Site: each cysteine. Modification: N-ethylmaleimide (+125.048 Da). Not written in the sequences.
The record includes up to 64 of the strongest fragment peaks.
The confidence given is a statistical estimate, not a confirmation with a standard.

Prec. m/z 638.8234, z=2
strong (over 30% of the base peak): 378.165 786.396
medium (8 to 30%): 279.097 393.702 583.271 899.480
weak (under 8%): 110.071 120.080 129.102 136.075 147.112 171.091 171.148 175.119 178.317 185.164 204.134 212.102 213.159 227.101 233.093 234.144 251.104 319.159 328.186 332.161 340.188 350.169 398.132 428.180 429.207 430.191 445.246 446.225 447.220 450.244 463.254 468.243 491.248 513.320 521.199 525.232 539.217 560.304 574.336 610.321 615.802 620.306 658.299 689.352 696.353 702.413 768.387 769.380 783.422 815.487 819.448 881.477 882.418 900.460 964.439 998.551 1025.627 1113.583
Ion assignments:
mz,ion
147.112,y(1)
204.134,y(2)
319.159,y(3)
447.220,y(4)
560.304,y(5)
689.352,y(6)
786.396,y(7)
393.702,y(7)^2
899.480,y(8)
450.244,y(8)^2
998.551,y(9)
1113.583,y(10)
279.097,b(2)
378.165,b(3)
491.248,b(4)
129.102,y(1)-H2O
429.207,y(4)-H2O
430.191,y(4)-NH3
768.387,y(7)-H2O
769.380,y(7)-NH3
881.477,y(8)-H2O
251.104,a(2)
350.169,a(3)
463.254,a(4)
185.164,VI-CO internal
213.159,VI internal
227.101,PE internal
328.186,DVI internal
340.188,IPE internal
468.243,PEIQ internal
583.271,PEIQD internal
136.075,Imm-Y
Suggested sequence: YDVIPEIQDGK
Confidence: 0.99
Modifications: none
Monoisotopic mass: 1275.6347 Da
Mass error: -1.9 ppm
Bonds covered: 10 of 10
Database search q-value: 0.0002
Observed mass: 1275.632 Da

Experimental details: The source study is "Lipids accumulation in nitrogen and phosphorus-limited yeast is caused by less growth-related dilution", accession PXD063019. Organisms in this study: Yarrowia lipolytica and Rhodotorula toruloides. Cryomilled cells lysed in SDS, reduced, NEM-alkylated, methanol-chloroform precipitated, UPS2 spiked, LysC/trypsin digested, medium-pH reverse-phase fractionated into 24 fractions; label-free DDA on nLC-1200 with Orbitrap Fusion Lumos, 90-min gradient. Experimental condition: strain: IFO0880; material: cells; method: label-free data-dependent acquisition, Orbitrap Fusion Lumos. Proteins were cut into peptides with trypsin. Ion dissociation was performed by HCD.